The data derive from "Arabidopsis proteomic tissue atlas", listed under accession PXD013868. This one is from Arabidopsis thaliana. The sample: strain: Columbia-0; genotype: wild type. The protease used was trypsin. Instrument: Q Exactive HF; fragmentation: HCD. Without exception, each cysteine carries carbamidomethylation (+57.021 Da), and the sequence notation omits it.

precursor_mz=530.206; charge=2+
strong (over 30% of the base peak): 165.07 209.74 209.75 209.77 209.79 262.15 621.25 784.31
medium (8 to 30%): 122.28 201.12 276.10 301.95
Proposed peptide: M(+15.99)QYDDESR
Estimated probability: 0.90
Competing matches: none
Elemental formula: C41H62N12O19S; Matched intensity: 38%; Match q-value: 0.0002
Ion assignments: y(2) 262.15; y(5) 621.25; y(6) 784.31; b(2) 276.10